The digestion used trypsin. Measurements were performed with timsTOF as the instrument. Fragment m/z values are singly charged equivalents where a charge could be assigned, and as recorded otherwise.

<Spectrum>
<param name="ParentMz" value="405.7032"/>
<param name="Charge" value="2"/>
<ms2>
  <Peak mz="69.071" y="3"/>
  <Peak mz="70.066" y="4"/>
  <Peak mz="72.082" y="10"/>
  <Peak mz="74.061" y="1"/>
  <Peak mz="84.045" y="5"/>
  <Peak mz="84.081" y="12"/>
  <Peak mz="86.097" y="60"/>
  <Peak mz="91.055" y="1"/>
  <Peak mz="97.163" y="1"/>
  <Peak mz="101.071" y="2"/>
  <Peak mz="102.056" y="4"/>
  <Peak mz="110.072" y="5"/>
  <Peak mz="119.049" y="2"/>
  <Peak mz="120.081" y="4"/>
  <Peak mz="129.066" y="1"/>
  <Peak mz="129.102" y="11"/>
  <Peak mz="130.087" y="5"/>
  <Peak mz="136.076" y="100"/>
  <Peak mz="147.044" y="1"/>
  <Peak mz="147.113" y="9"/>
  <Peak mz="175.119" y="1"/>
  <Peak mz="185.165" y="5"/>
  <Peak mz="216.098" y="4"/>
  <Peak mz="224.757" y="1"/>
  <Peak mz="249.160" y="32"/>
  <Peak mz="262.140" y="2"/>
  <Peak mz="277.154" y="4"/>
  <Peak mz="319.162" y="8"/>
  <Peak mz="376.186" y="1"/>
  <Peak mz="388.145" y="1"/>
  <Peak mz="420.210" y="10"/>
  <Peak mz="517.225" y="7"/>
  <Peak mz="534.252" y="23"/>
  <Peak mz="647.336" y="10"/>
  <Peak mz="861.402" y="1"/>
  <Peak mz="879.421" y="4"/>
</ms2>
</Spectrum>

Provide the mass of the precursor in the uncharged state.
809.392 Da [(m/z − 1.00728) × 2].

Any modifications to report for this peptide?
The answer is no.

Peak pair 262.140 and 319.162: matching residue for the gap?
Observed difference: 57.022. Matching residue: glycine (G). Residue mass: 57.021.

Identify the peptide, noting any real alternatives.
YLNTGDK, 0.99

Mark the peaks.
147.11 y1 +K; 262.14 y2 +D; 319.16 y3 +G; 420.21 y4 +T; 534.25 y5 +N; 647.34 y6 +L; 277.15 b2 +YL; 129.10 y1-H2O; 130.09 y1-NH3; 517.23 y5-NH3; 249.16 a2; 216.10 int. NT; 388.15 int. NTGD; 74.06 immonium T; 84.08 immonium K-NH3; 86.10 immonium L/I; 136.08 immonium Y

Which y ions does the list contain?
y1, y2, y3, y4, y5 and y6.

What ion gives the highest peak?
m/z 136.076: immonium Y, the immonium ion of tyrosine.

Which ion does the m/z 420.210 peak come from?
The identity of the m/z 420.210 peak is y4: the last 4 residues (TGDK), charge 1+.

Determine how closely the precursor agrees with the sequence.
Referenced to the computed m/z of 405.7032, the error is -0.1 ppm.